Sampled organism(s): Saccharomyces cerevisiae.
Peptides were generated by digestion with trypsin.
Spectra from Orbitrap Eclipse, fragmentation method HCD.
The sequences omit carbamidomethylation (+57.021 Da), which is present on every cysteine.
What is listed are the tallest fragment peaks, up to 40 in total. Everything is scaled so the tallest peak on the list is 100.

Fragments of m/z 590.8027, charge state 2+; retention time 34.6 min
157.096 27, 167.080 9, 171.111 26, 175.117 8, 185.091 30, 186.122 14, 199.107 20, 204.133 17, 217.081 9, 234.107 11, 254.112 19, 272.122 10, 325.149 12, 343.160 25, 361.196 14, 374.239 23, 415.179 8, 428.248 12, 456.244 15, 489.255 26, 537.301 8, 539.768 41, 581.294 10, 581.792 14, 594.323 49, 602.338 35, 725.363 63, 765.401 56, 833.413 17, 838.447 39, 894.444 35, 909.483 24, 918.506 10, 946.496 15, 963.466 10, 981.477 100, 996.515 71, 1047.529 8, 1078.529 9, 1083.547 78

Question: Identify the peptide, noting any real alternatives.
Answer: {"PSSALMGYGLGK": "99%"}

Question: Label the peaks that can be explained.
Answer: 157.096 a2 | 167.080 b2-H2O | 171.111 internal GL | 185.091 b2 | 186.122 y2-H2O | 204.133 y2 | 254.112 b3-H2O | 272.122 b3 | 325.149 b4-H2O | 343.160 b4 | 374.239 y4 | 428.248 a5 | 456.244 b5 | 537.301 y5 | 581.792 p-H2O²⁺ | 594.323 y6 | 725.363 y7 | 838.447 y8 | 909.483 y9 | 996.515 y10 | 1083.547 y11

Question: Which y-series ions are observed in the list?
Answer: y2, y4, y5, y6, y7, y8, y9, y10 and y11.

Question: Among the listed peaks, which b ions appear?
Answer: b2, b3, b4 and b5.